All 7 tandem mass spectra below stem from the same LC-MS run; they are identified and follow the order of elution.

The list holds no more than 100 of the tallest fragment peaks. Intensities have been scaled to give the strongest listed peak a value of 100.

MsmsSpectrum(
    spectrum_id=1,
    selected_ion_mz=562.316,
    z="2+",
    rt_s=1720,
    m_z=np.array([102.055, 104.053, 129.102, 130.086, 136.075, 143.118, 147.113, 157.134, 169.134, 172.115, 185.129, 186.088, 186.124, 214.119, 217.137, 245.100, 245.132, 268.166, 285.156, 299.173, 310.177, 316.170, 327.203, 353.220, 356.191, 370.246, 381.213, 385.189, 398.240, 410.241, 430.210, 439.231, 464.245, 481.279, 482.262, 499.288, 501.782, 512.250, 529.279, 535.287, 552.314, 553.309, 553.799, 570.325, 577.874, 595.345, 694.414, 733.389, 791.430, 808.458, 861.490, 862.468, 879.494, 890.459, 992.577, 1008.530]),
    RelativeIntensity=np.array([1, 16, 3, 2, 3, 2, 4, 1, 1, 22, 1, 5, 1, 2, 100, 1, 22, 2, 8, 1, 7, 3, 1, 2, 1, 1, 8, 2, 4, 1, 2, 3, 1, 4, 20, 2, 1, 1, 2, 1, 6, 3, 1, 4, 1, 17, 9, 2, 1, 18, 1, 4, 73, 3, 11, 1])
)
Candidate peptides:
#1 MIANVITAYK | 99%
Chemical formula: C51H86N12O14S | Theoretical neutral mass: 1122.6107 Da | Bonds covered: 9 of 9 | Protein: Endothelin-converting enzyme 1 (Celly_1578, F0RA58) | Stretches of unproven order: none
Fragment ions: 104.053 = M immonium, 129.102 = y1-H2O, 130.086 = y1-NH3, 136.075 = Y immonium, 147.113 = y1, 157.134 = internal IA-CO, 185.129 = internal IA, 186.088 = internal AN, 186.124 = internal NV-CO, 214.119 = internal NV, 217.137 = a2, 245.132 = b2, 285.156 = internal ANV, 299.173 = internal IAN, 310.177 = y2, 316.170 = b3, 327.203 = internal NVI, 381.213 = y3, 398.240 = internal IANV, 430.210 = b4, 464.245 = y4-H2O, 482.262 = y4, 512.250 = b5-NH3, 529.279 = b5, 553.309 = precursor-H2O²⁺, 553.799 = precursor-NH3²⁺, 595.345 = y5, 694.414 = y6, 791.430 = y7-NH3, 808.458 = y7, 861.490 = y8-H2O, 862.468 = y8-NH3, 879.494 = y8, 992.577 = y9

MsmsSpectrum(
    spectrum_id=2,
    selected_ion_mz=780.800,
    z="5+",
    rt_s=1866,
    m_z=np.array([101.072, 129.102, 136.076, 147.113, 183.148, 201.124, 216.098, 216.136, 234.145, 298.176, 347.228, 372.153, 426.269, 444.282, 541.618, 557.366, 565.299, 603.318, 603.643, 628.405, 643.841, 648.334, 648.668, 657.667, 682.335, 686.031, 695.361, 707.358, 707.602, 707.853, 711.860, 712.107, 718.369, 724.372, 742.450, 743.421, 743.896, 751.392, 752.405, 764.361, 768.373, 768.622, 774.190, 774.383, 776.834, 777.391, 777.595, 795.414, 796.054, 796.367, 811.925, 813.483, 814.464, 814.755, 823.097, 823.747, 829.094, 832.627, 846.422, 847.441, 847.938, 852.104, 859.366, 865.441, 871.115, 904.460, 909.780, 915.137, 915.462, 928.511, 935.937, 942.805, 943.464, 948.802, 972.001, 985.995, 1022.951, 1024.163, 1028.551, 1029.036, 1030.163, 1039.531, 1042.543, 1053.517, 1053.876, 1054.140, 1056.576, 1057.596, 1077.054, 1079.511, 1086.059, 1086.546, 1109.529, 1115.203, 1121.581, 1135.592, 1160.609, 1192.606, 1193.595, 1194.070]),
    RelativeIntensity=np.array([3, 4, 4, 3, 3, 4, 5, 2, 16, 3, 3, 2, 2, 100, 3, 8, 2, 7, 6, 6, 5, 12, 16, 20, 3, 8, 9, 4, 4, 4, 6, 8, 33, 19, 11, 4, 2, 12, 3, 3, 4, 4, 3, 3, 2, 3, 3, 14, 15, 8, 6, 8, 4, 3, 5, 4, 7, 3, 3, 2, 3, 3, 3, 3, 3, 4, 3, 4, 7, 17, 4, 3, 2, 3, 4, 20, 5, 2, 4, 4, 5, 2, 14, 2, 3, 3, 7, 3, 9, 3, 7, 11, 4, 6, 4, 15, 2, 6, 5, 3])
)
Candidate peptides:
#1 DLVVDRGAFDRIQHAGGYISVNTSGNTQDANAIPISK | 99%
Chemical formula: C167H267N51O57 | Theoretical neutral mass: 3898.9562 Da | Bonds covered: 20 of 36 | Protein: Ferredoxin (Celly_1408, F0RHX1) | Stretches of unproven order: D1-H14, S24-N26
Fragment ions: 101.072 = Q immonium, 129.102 = y1-H2O, 136.076 = Y immonium, 147.113 = y1, 201.124 = a2, 216.098 = internal NT, 216.136 = y2-H2O, 234.145 = y2, 298.176 = internal PIS, 347.228 = y3, 372.153 = internal DANA, 426.269 = y4-H2O, 444.282 = y4, 541.618 = b14³⁺, 557.366 = y5, 565.299 = b15³⁺, 603.318 = b17³⁺, 628.405 = y6, 657.667 = b18³⁺, 695.361 = b19³⁺, 724.372 = b20³⁺, 742.450 = y7, 777.391 = precursor-NH3⁵⁺, 777.595 = precursor-NH3⁵⁺ isotope, 795.414 = b22³⁺, 811.925 = b14²⁺, 813.483 = y8, 829.094 = b23³⁺, 847.441 = b15²⁺, 847.938 = b15²⁺ isotope, 865.441 = y17²⁺, 904.460 = b17²⁺, 915.137 = b26³⁺, 928.511 = y9, 948.802 = b27³⁺, 985.995 = b18²⁺, 1039.531 = y10-NH3, 1042.543 = b19²⁺, 1053.517 = b30³⁺, 1056.576 = y10, 1077.054 = b20-H2O²⁺, 1086.059 = b20²⁺, 1115.203 = b32³⁺, 1135.592 = b21²⁺, 1192.606 = b22²⁺

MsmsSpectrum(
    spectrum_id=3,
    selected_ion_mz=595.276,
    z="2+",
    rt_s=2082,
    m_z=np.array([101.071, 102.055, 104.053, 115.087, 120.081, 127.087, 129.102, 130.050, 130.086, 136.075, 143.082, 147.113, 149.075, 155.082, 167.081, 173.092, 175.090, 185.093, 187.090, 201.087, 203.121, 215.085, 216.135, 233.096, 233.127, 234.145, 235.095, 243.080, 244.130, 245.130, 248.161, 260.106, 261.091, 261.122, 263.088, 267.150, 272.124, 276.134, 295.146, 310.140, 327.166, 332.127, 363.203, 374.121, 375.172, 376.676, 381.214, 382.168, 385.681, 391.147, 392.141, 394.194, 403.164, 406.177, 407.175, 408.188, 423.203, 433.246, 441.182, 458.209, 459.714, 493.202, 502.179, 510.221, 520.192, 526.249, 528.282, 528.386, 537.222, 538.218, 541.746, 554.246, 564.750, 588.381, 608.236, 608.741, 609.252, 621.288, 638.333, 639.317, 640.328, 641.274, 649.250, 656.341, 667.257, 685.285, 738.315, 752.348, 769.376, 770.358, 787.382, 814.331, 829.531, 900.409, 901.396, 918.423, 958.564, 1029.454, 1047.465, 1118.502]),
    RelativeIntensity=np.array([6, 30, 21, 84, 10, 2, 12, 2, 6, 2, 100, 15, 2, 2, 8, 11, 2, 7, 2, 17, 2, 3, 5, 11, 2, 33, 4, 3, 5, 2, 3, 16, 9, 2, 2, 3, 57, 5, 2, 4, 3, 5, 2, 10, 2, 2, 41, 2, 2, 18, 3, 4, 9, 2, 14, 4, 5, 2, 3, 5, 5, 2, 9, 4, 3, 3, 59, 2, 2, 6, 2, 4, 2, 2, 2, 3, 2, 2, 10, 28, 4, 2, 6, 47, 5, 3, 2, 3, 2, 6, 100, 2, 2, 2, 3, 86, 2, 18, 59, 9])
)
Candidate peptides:
#1 AAEMMQFFSK | 99%
Chemical formula: C53H80N12O15S2 | Theoretical neutral mass: 1188.5308 Da | Bonds covered: 9 of 9 | Protein: Peptidase M1 membrane alanine aminopeptidase (Celly_1304, F0RH91) | Stretches of unproven order: none
Fragment ions: 101.071 = Q immonium, 102.055 = E immonium, 104.053 = M immonium, 115.087 = a2, 120.081 = F immonium, 129.102 = y1-H2O, 130.086 = y1-NH3, 143.082 = b2, 147.113 = y1, 173.092 = internal AE-CO, 201.087 = internal AE, 216.135 = y2-H2O, 233.096 = internal EM-CO, 234.145 = y2, 235.095 = internal MM-CO, 243.080 = internal EM-H2O, 244.130 = a3, 260.106 = internal MQ, 261.091 = internal EM, 263.088 = internal MM, 267.150 = internal FF-CO, 272.124 = b3, 276.134 = internal QF, 295.146 = internal FF, 332.127 = internal AEM, 363.203 = y3-H2O, 375.172 = a4, 381.214 = y3, 385.681 = y6-NH3²⁺, 391.147 = internal MMQ, 394.194 = y6²⁺, 403.164 = b4, 407.175 = internal MQF, 423.203 = internal QFF, 459.714 = y7²⁺, 520.192 = internal EMMQ, 528.282 = y4, 538.218 = internal MMQF, 554.246 = internal MQFF, 638.333 = y5-H2O, 639.317 = y5-NH3, 656.341 = y5, 769.376 = y6-H2O, 770.358 = y6-NH3, 787.382 = y6, 900.409 = y7-H2O, 901.396 = y7-NH3, 918.423 = y7, 1029.454 = y8-H2O, 1047.465 = y8, 1118.502 = y9

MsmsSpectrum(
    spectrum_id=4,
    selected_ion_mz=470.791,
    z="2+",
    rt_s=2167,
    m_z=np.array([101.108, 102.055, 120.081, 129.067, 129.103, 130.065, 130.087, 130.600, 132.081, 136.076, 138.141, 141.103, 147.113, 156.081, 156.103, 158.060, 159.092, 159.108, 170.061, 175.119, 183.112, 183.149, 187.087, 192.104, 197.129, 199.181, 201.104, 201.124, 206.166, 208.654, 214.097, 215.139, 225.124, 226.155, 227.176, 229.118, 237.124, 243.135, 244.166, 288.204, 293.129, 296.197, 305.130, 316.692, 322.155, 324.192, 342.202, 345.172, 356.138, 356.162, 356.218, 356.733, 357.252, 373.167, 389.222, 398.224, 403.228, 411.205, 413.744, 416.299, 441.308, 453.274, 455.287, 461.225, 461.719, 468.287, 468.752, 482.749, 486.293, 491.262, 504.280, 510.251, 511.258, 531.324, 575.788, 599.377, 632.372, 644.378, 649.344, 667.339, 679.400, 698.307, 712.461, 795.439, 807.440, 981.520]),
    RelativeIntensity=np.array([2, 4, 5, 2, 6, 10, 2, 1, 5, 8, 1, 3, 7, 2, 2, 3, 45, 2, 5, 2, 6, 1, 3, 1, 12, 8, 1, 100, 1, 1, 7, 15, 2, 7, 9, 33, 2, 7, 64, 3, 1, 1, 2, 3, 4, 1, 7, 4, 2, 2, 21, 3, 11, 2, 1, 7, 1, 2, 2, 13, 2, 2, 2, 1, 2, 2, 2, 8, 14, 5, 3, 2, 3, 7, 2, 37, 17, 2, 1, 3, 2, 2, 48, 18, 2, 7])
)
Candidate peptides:
#1 DLLLEIPK | 99%
Chemical formula: C44H77N9O13 | Theoretical neutral mass: 939.5641 Da | Bonds covered: 6 of 7 | Protein: DinB-like domain-containing protein (Celly_1063, F0RET7) | Stretches of unproven order: D1-L2
Fragment ions: 101.108 = K immonium, 102.055 = E immonium, 129.103 = y1-H2O, 130.087 = y1-NH3, 147.113 = y1, 199.181 = internal LL-CO, 201.124 = a2, 215.139 = internal LE-CO, 225.124 = internal LE-H2O, 226.155 = y2-H2O, 227.176 = internal LL, 229.118 = b2, 243.135 = internal LE, 244.166 = y2, 324.192 = b3-H2O, 342.202 = b3, 356.218 = internal LLE, 356.733 = y6²⁺, 357.252 = y3, 453.274 = internal LEIP, 455.287 = b4, 468.287 = y4-H2O, 486.293 = y4, 599.377 = y5, 679.400 = b6-H2O, 712.461 = y6

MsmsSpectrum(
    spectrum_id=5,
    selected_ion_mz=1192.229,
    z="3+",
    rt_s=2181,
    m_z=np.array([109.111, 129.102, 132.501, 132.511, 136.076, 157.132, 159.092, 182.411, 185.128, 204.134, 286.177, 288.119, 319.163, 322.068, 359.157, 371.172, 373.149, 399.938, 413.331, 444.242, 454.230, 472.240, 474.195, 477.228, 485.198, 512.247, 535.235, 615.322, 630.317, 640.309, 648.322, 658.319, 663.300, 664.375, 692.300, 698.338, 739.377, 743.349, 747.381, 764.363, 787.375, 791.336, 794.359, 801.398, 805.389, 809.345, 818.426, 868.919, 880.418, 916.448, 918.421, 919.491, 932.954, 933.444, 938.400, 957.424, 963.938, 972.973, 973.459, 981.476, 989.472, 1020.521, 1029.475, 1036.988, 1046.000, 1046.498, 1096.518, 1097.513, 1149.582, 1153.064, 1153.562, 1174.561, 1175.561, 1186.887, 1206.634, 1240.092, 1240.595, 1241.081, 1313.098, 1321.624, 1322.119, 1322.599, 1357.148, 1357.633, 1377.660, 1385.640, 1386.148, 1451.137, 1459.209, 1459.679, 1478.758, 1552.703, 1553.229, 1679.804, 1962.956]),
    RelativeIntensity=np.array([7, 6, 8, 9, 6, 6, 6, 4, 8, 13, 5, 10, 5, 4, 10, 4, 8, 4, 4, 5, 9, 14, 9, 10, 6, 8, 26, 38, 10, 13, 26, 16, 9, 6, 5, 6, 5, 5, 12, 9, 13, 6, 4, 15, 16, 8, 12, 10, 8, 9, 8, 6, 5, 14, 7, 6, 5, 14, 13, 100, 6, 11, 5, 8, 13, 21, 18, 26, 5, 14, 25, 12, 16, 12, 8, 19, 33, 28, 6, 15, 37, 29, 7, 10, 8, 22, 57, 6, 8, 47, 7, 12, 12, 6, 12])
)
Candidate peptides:
#1 LATGEWFGAYC[+71.0371]LTEPGAGSDANSGKTTAVLSEDGK | 90%
Protein: Butyryl-CoA dehydrogenase (Celly_2543, F0RIL6)
Fragment ions: 129.102 = y1-H2O, 136.076 = Y immonium, 157.132 = a2, 159.092 = W immonium, 185.128 = b2, 204.134 = y2, 286.177 = b3, 288.119 = internal TGE, 319.163 = y3, 359.157 = internal ATGE, 373.149 = internal GEW, 454.230 = b5-H2O, 472.240 = b5, 474.195 = internal TGEW, 485.198 = internal PGAGSD, 535.235 = y5, 630.317 = y6-H2O, 640.309 = b6-H2O, 648.322 = y6, 658.319 = b6, 739.377 = y15²⁺, 747.381 = y7, 787.375 = b7-H2O, 801.398 = y8-NH3, 805.389 = b7, 818.426 = y8, 868.919 = y18²⁺, 919.491 = y9, 932.954 = y20²⁺, 933.444 = b9, 972.973 = y21-NH3²⁺, 981.476 = y21²⁺, 1020.521 = y10, 1036.988 = y22-H2O²⁺, 1046.000 = y22²⁺, 1046.498 = y22²⁺ isotope, 1096.518 = b10, 1153.064 = y24²⁺, 1153.562 = y24²⁺ isotope, 1240.092 = y25²⁺, 1240.595 = y25²⁺ isotope, 1313.098 = y26-NH3²⁺, 1321.624 = y26²⁺, 1322.119 = y26²⁺ isotope, 1357.148 = y27²⁺, 1385.640 = y28²⁺, 1386.148 = y28²⁺ isotope, 1679.804 = y17

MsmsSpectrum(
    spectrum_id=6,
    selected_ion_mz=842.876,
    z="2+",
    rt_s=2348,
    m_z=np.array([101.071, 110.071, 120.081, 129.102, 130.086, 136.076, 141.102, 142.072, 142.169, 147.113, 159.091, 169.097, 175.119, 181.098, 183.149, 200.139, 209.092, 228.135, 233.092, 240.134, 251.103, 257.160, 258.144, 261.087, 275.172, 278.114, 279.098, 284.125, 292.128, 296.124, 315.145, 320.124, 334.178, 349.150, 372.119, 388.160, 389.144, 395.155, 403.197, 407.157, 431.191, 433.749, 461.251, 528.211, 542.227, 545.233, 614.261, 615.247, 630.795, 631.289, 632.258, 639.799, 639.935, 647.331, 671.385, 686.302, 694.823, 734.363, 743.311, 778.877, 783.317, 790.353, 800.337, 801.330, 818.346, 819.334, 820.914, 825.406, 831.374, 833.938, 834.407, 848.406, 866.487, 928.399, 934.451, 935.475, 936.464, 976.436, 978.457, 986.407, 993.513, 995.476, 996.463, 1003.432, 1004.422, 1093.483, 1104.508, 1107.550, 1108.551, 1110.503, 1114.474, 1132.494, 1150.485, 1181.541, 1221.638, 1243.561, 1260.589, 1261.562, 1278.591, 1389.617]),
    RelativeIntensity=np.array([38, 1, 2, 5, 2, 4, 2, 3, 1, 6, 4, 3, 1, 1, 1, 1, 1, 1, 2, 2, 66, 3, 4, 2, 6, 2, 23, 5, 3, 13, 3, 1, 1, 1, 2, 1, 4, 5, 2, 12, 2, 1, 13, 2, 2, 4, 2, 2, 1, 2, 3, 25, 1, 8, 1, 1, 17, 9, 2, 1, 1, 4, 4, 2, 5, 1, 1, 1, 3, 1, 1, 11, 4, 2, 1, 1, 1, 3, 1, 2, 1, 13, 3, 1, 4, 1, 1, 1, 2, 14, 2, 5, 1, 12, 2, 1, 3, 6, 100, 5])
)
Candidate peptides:
#1 DYQPADFNSWWQK | 99%
Chemical formula: C79H101N19O23 | Theoretical neutral mass: 1683.7318 Da | Bonds covered: 11 of 12 | Protein: Beta-agarase (Celly_2860, F0RBM7) | Stretches of unproven order: D1-Y2
Fragment ions: 101.071 = Q immonium, 120.081 = F immonium, 129.102 = y1-H2O, 130.086 = y1-NH3, 136.076 = Y immonium, 141.102 = internal PA-CO, 147.113 = y1, 159.091 = W immonium, 169.097 = internal PA, 251.103 = a2, 257.160 = y2-H2O, 258.144 = y2-NH3, 261.087 = b2-H2O, 275.172 = y2, 279.098 = b2, 284.125 = internal PAD, 292.128 = internal YQ, 315.145 = internal WQ, 349.150 = internal FNS, 388.160 = internal NSW, 389.144 = b3-H2O, 407.157 = b3, 431.191 = internal PADF, 461.251 = y3, 545.233 = internal PADFN, 630.795 = y10-H2O²⁺, 631.289 = y10-NH3²⁺, 639.799 = y10²⁺, 647.331 = y4, 694.823 = y11-H2O²⁺, 734.363 = y5, 819.334 = b7-H2O, 831.374 = y6-NH3, 848.406 = y6, 978.457 = y7-NH3, 995.476 = y7, 1093.483 = y8-NH3, 1110.503 = y8, 1181.541 = y9, 1260.589 = y10-H2O, 1261.562 = y10-NH3, 1278.591 = y10, 1389.617 = y11-NH3

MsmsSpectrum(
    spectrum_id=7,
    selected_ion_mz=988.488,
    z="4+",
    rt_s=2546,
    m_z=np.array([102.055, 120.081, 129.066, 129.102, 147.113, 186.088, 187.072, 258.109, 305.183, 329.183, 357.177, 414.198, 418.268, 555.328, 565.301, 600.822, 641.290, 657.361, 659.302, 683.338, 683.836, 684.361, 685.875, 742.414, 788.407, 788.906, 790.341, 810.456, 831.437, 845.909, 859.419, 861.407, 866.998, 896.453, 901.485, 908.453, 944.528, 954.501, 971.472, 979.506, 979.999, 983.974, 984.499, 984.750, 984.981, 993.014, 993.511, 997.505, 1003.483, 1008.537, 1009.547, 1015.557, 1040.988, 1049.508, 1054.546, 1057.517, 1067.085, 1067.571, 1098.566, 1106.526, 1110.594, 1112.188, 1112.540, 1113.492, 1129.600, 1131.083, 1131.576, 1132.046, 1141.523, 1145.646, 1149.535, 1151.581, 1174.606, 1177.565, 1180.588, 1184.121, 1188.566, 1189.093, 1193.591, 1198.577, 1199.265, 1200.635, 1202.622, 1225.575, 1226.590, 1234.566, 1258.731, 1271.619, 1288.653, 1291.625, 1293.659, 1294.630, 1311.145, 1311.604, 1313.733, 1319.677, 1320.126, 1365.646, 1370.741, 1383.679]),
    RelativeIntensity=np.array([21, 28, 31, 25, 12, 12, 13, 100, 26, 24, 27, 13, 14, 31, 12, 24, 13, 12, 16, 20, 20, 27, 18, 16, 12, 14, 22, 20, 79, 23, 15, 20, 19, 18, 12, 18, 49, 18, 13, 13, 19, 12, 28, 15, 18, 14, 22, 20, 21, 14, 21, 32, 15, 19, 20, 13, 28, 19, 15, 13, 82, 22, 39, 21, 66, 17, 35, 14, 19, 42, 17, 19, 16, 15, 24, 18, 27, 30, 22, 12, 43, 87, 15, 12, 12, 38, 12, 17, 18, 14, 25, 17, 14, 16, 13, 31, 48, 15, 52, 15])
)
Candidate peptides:
#1 AGEVGSSAMPHKVNPIDFENSEGNLGIANAIFEHLSAK | 99%
Chemical formula: C172H268N48O57S | Theoretical neutral mass: 3949.9269 Da | Bonds covered: 25 of 37 | Protein: Adenylosuccinate lyase (Celly_0145, F0RG20) | Stretches of unproven order: A1-G2, S6-A8, P10-N14, P15-I16, S21-N24, S36-A37
Fragment ions: 102.055 = E immonium, 120.081 = F immonium, 129.066 = b2, 129.102 = y1-H2O, 147.113 = y1, 186.088 = internal AN, 187.072 = internal GE, 258.109 = b3, 305.183 = y3, 329.183 = a4, 357.177 = b4, 414.198 = b5, 418.268 = y4, 555.328 = y5, 565.301 = y10²⁺, 600.822 = y11²⁺, 641.290 = b8-H2O, 657.361 = y12²⁺, 659.302 = b8, 683.338 = b14²⁺, 683.836 = b14²⁺ isotope, 684.361 = y6, 685.875 = y13²⁺, 742.414 = y14²⁺, 788.407 = b16²⁺, 788.906 = b16²⁺ isotope, 790.341 = b9, 831.437 = y7, 845.909 = b17²⁺, 944.528 = y8, 983.974 = b19²⁺, 984.499 = y19-NH3²⁺, 993.014 = y19²⁺, 993.511 = y19²⁺ isotope, 1015.557 = y9, 1040.988 = b20²⁺, 1054.546 = y29³⁺, 1057.517 = y20²⁺, 1129.600 = y10, 1131.083 = y21²⁺, 1131.576 = y21²⁺ isotope, 1188.566 = y22²⁺, 1200.635 = y11, 1225.575 = b24-H2O²⁺, 1234.566 = b24²⁺, 1293.659 = y24²⁺, 1313.733 = y12, 1365.646 = b14, 1370.741 = y13

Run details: Organisms in this study: Cellulophaga lytica and Pseudosulfitobacter pseudonitzschiae. Experimental condition: material: cells from agar colonies; medium: RMAR agar (1.2% agar). The protein sample was treated with trypsin for digestion. Mass spectrometer: Orbitrap Exploris 480. Fragmentation method: HCD.